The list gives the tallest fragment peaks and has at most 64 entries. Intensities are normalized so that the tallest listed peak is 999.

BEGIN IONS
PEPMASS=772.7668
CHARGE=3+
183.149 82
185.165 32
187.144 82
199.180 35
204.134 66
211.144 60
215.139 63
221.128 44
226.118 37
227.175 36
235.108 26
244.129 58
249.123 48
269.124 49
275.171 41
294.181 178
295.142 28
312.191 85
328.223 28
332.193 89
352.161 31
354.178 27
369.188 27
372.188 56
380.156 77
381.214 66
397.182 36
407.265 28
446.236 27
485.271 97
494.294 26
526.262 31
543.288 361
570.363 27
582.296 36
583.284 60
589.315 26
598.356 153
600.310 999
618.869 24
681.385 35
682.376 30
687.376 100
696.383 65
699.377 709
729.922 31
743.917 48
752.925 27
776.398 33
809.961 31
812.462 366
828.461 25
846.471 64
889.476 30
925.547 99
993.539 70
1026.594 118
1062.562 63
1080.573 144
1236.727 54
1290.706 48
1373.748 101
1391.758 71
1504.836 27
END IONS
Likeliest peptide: DKQIITFFSPLTILVGPNGAGK
Chance of being right: 0.99
Modified residues: none | Monoisotopic mass: 2315.2889 Da | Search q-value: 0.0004 | Taxon: Homo sapiens | Precursor neutral mass: 2315.279 Da | Order not fixed by the main ion series: D1-K2, T6-F7, G21-K22
Explained peaks: y2 (204.134) | y3 (275.171) | y4 (332.193) | y5 (446.236) | y6 (543.288) | y7 (600.310) | y8 (699.377) | y9 (812.462) | y10 (925.547) | y11 (1026.594) | y13 (1236.727) | y13++ (618.869) | b2 (244.129) | b3 (372.188) | b4 (485.271) | b5 (598.356) | b7 (846.471) | b8 (993.539) | b9 (1080.573) | b10++ (589.315) | b11 (1290.706) | b12 (1391.758) | b12++ (696.383) | b13 (1504.836) | b13++ (752.925) | y6-NH3 (526.262) | y7-NH3 (583.284) | b2-H2O (226.118) | b3-H2O (354.178) | b6-NH3 (682.376) | b7-H2O (828.461) | b9-H2O (1062.562) | b12-H2O (1373.748) | b12-H2O++ (687.376) | b13-H2O++ (743.917) | a5 (570.363) | internal PL-CO (183.149) | internal IT-CO (187.144) | internal II-CO (199.180) | internal PL (211.144) | internal IT (215.139) | internal TF-CO (221.128) | internal II (227.175) | internal FS (235.108) | internal TF (249.123) | internal GPN (269.124) | internal PLT-H2O (294.181) | internal FF (295.142) | internal PLT (312.191) | internal IIT (328.223) | internal PNGAG (397.182)

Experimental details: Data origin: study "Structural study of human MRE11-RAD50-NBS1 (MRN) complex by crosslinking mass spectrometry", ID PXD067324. The sample was obtained from Homo sapiens. Crosslinking mass spectrometry of purified recombinant human MRE11-RAD50-NBS1 (MRN) complex bound to DNA in the presence of ATM, to support cryo-EM structural models of DNA end sensing. One crosslinked gel sample was injected twice with two stepped collision energy settings. Experimental condition: material: purified recombinant MRN complex with ATM and DNA; strain: Expi293F (expression host); treatment: BS3 crosslinking with 80 bp dsDNA, ATP and ATM; extract: in-gel trypsin digest. The peptides result from digestion with trypsin. Instrument for these spectra: Orbitrap Exploris 480. Note that fragments of known charge are reported as if singly charged.